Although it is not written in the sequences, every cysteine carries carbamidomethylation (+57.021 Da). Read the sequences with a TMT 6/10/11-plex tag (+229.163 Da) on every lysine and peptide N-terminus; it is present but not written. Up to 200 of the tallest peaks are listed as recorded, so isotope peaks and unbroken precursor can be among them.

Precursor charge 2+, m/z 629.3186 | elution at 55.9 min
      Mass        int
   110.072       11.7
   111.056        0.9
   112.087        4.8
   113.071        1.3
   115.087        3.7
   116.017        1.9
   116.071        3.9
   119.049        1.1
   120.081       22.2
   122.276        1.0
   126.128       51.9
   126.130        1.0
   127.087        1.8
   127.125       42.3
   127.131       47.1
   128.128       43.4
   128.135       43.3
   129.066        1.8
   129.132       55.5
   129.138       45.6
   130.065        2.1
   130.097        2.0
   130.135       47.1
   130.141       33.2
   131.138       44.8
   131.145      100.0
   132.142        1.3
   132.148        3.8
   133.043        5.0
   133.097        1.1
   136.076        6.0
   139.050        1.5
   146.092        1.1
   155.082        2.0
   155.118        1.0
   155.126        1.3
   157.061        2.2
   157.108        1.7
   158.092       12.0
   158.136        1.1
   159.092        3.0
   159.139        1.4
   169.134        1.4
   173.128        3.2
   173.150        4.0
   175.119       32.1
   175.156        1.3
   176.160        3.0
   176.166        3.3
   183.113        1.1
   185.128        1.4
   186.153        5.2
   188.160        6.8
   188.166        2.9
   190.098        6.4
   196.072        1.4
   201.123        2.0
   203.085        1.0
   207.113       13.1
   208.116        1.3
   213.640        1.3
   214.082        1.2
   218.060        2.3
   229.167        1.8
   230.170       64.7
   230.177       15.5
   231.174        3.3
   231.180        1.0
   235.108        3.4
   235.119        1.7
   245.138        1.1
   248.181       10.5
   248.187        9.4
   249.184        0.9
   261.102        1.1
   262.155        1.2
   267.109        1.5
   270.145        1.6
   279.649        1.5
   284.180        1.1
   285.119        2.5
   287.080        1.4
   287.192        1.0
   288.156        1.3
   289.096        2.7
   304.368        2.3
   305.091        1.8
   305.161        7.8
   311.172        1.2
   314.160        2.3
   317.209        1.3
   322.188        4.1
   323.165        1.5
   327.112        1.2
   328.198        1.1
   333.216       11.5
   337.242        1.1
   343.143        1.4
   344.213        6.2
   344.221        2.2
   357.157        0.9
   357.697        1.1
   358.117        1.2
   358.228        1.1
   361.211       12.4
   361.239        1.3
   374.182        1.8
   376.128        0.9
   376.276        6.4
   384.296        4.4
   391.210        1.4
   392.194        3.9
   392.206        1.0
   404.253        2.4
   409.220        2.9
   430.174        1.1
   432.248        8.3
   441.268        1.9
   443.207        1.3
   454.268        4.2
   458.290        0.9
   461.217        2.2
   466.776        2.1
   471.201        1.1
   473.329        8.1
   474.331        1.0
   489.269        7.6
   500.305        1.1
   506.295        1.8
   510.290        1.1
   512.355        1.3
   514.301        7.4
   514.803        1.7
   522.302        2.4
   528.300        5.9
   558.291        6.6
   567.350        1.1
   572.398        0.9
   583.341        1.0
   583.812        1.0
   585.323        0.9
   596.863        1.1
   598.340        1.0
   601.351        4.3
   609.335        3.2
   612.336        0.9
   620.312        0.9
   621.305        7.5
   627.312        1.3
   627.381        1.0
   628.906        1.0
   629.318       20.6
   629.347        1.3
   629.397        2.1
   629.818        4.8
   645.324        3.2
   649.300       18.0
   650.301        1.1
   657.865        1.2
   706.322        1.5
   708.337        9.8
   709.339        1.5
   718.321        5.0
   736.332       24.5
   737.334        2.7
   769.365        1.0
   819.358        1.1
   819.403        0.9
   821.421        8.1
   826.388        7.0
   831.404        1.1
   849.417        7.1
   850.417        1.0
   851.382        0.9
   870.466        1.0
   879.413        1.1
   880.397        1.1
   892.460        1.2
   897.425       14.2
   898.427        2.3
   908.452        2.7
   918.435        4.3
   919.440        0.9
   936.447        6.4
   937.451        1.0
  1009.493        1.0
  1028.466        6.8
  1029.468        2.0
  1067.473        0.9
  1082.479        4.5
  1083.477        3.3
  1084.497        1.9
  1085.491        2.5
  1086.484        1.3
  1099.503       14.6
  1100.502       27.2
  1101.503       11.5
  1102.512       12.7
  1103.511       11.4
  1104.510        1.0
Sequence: MAGCSLSFR
Conf.: high, 99%
PTMs: only the fixed ones | Molecular formula: C50[13C]4H89N14[15N]O15S2 | Calculated monoisotopic mass: 1256.6209 Da | Intensity explained: 70% | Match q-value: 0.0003 | Order not fixed by the main ion series: none
Ions assigned: reporter = 131.145; whole tag = 230.170; reporter = 129.132; reporter = 126.128; reporter = 127.131; reporter = 130.135; reporter = 129.138; reporter = 131.138; reporter = 128.128; reporter = 128.135; reporter = 127.125; reporter = 130.141; y1 = 175.119; b5 = 736.332; Imm-F = 120.081; prec 2+ = 629.318; b4 = 649.300; y8 = 897.425; b1 = 361.211; y1-NH3 = 158.092; a1 = 333.216; a5 = 708.337; b2 = 432.248; a6 = 821.421; y2-NH3 = 305.161; b3 = 489.269; a4 = 621.305; b6 = 849.417; y7 = 826.388; b7 = 936.447; Imm-C(cam) = 133.043; b5-H2O = 718.321; Imm-R-NH3 = 112.087; prec 2+ 13C = 629.818; b7-H2O = 918.435; y2 = 322.188; y3-NH3 = 392.194; reporter 13C = 132.148; whole tag 13C = 231.174; y5 = 609.335; y3 = 409.220; a7 = 908.452; b5 13C = 737.334; internal AGC = 289.096; y4 = 522.302; a2 = 404.253; y8 13C = 898.427; internal GCS = 305.091; y1-H2O = 157.108; internal SLS-H2O = 270.145; a5 13C = 709.339; internal GCS-H2O = 287.080; y3-H2O = 391.210; reporter 13C = 132.142; internal SLS = 288.156; b6-H2O = 831.404; b4 13C = 650.301; y8-H2O = 879.413; y8-NH3 = 880.397; reporter = 126.130; b7 13C = 937.451; y6 = 769.365; b6 13C = 850.417; b7-H2O 13C = 919.440; internal AGCS = 376.128; prec-H2O 2+ = 620.312

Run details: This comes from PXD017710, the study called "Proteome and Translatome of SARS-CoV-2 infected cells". Biological source: Homo sapiens. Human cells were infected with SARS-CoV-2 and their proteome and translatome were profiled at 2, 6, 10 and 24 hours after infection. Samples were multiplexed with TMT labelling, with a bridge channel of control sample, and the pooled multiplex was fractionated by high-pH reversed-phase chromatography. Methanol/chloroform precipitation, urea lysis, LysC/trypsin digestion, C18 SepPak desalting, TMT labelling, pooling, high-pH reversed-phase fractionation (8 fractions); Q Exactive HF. Recorded for this sample: run type: fraction series; material: cells; fraction: 6. The digesting enzyme was trypsin. Spectra were recorded on Q Exactive HF using HCD fragmentation.